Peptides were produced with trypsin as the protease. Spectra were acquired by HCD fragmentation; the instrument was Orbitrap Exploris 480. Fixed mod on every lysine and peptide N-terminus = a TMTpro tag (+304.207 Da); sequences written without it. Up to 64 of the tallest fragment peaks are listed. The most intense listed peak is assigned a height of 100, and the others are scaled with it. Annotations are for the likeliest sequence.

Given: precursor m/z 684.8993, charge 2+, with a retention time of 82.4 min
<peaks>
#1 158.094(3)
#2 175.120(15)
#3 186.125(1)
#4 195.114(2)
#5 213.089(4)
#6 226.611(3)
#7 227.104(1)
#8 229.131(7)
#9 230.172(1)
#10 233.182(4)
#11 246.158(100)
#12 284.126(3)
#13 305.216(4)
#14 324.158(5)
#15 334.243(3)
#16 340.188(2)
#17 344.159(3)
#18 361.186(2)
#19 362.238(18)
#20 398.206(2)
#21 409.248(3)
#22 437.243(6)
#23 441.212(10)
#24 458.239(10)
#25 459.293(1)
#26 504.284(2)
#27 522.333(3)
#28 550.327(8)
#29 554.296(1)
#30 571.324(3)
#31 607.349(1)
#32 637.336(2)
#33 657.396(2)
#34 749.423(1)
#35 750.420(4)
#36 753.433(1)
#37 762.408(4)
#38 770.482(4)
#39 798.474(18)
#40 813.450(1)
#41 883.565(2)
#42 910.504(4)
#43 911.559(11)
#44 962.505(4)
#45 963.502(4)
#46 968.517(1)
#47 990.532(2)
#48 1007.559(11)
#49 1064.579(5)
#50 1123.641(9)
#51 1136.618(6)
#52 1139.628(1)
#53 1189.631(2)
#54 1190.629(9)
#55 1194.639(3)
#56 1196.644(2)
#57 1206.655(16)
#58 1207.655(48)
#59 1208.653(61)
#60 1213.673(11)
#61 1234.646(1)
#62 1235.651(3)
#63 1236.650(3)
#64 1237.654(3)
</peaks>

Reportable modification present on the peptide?
No, nothing to report.

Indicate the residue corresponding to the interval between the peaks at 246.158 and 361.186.
The observed gap, 115.028, agrees with the residue mass of aspartate (D), 115.027.

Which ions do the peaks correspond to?
158.094 → y(1)-NH3
175.120 → y(1)
195.114 → PP internal
213.089 → PD internal
227.104 → PE internal
229.131 → y(2)-NH3
246.158 → y(2)
284.126 → PDA internal
305.216 → intact tag
324.158 → PPE internal
334.243 → a(1)
340.188 → PEL internal
344.159 → y(3)-NH3
361.186 → y(3)
362.238 → b(1)
437.243 → PPEL internal
441.212 → y(4)-NH3
458.239 → y(4)
459.293 → b(2)
504.284 → y(9)^2+
550.327 → PPELL internal
554.296 → y(5)-NH3
571.324 → y(5)
770.482 → a(5)
798.474 → b(5)
813.450 → y(7)
883.565 → a(6)
910.504 → y(8)
911.559 → b(6)
990.532 → y(9)-NH3
1007.559 → y(9)
1123.641 → b(8)

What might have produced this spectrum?
1) GPPELLPDAR (99%)

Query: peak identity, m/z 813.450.
What appears at m/z 813.450 is y(7), namely the last 7 residues (ELLPDAR), charge 1+.

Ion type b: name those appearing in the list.
b1, b2, b5, b6 and b8.